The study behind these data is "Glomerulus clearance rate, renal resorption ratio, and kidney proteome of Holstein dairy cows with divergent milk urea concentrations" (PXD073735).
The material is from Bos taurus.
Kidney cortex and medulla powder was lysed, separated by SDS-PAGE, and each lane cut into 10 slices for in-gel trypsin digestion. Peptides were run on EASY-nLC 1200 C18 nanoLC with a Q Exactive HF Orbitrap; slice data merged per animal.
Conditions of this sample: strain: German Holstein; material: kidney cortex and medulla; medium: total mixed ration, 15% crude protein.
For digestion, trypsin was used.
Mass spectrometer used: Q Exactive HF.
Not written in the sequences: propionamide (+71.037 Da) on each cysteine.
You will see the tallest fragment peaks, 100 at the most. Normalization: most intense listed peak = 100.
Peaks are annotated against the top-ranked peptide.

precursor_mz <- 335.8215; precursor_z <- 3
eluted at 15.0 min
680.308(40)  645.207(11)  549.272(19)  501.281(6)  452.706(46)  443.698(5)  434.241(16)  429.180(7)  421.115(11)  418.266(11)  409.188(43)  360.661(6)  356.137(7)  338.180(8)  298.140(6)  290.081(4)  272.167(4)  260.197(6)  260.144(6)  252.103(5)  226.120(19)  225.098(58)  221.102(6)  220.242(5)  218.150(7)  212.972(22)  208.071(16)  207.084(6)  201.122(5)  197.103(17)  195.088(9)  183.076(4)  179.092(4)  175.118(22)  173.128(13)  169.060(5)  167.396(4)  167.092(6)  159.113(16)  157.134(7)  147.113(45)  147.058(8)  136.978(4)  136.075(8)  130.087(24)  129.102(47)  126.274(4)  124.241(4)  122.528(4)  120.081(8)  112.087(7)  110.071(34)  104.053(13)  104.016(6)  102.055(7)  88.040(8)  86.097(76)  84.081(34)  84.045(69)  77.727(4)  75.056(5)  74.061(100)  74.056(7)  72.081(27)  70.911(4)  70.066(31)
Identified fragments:
m/z 74.061: y1++
m/z 84.081: immonium K-NH3
m/z 86.097: immonium L/I
m/z 88.040: immonium D
m/z 104.053: immonium M
m/z 110.071: immonium H
m/z 129.102: y1-H2O
m/z 130.087: y1-NH3
m/z 147.113: y1
m/z 197.103: SH-CO internal
m/z 225.098: SH internal
m/z 260.197: y2
m/z 290.081: DC internal
m/z 356.137: SHM internal
m/z 409.188: y6++
m/z 434.241: y3
m/z 443.698: y7-H2O++
m/z 452.706: y7++
m/z 549.272: y4
m/z 680.308: y5
Match: TSHMDCIK 0.99
Formula: C40H68N12O14S2
Calculated monoisotopic mass: 1004.4419 Da
Mass error: +0.7 ppm
Share of listed intensity explained: 58%
Backbone bonds with an ion: 7 of 7
Protein: Serotransferrin (TF, Q29443)
Residues the ladder does not order: none